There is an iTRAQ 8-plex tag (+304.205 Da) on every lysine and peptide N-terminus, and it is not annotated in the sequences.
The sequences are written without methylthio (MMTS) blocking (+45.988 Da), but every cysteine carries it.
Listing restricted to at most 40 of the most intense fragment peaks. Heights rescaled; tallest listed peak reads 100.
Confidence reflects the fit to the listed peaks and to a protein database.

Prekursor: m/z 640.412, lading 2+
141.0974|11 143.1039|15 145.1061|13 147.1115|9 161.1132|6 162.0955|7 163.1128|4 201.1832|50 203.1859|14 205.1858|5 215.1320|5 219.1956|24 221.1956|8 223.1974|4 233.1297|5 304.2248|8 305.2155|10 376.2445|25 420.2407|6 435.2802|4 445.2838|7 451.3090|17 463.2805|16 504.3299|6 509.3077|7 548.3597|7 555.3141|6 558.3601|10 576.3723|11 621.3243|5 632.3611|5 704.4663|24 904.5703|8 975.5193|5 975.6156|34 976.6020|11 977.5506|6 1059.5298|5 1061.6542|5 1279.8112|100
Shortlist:
1. ASLPGVK	80%
2. none of these	20%
Fragment ions: 376.2445 b1, 435.2802 a2, 463.2805 b2, 558.3601 b3-H2O, 576.3723 b3, 704.4663 y4, 904.5703 y6, 1279.8112 p

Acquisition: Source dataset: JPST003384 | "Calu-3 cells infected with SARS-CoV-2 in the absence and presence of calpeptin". Sample from Homo sapiens. Cell lysate proteins digested and fractionated (apparently cation exchange, CEX fractions); 85 min LC gradient on a TripleTOF 5600. Experimental condition: strain: Calu-3; material: cells. Protein cleavage by trypsin. MS instrument: TripleTOF 5600.